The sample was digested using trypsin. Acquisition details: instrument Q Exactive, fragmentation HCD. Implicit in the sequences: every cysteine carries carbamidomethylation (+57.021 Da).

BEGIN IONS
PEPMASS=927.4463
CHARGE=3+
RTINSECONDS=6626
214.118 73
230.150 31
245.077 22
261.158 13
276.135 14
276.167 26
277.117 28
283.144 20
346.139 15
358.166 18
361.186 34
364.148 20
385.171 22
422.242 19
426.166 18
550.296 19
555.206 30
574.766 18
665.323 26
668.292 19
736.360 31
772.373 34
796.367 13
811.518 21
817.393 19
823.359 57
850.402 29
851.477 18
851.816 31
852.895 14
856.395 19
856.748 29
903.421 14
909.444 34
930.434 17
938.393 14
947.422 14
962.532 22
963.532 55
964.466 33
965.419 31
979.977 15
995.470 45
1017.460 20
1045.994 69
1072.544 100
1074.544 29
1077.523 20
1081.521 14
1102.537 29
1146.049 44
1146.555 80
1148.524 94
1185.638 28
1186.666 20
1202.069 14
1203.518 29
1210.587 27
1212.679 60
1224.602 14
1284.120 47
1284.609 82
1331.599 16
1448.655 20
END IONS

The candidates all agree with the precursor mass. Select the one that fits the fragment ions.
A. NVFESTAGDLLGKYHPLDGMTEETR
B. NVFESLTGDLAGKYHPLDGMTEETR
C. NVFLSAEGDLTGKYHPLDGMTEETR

(B)
Count the b and y ions that match: 13 for A, 17 for B and 11 for C.

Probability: 99%
Labelled peaks:
1148.524 → y10
1146.555 → y21²⁺ M+1
214.118 → b2
1045.994 → y19²⁺
823.359 → y7
1284.120 → y23²⁺
995.470 → y18²⁺
1146.049 → y21²⁺
909.444 → y16²⁺
361.186 → b3
1102.537 → y20²⁺
1210.587 → y22²⁺
276.167 → y2
1448.655 → y12
364.148 → internal-FES
817.393 → y14²⁺
574.766 → y10²⁺
346.139 → internal-FES-H2O
938.393 → y8
852.895 → y15²⁺
1202.069 → y22-NH3²⁺